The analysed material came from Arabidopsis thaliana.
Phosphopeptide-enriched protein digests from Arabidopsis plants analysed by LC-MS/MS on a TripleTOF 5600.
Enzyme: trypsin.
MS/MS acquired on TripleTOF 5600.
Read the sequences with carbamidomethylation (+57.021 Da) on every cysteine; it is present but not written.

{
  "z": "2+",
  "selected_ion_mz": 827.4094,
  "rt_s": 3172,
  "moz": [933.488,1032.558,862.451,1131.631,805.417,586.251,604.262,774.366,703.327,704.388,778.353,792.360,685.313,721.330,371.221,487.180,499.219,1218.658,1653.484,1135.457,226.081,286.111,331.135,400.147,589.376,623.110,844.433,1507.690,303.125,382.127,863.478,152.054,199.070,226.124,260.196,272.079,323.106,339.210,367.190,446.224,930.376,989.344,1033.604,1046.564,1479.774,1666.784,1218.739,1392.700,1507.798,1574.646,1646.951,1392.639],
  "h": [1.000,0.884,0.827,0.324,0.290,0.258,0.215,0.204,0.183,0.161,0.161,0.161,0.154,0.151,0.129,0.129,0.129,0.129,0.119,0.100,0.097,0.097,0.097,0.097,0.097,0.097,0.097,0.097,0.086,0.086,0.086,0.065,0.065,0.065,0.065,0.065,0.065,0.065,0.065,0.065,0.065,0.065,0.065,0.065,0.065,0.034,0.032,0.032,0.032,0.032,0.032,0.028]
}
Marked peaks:
- 260.196: y2 +IK
- 704.388: y6
- 805.417: y7 +T
- 862.451: y8 +G
- 933.488: y9 +A
- 1032.558: y10 +V
- 1131.631: y11 +V
- 1218.658: y12 +S
- 1392.700: y14 +SS
- 1479.774: y15 +S
- 721.330: b8
- 792.360: b9 +A
- 1507.690: b16
- 844.433: y8-18
- 604.262: b7-18
- 703.327: b8-18
- 774.366: b9-18
Best candidate: SSSSSSVVAGTDSIEIK (confident)
Molecular formula: C67H116N18O30 | Intensity explained: 62% | Bonds covered: 11 of 16 | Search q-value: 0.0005 | Precursor neutral mass: 1652.804 Da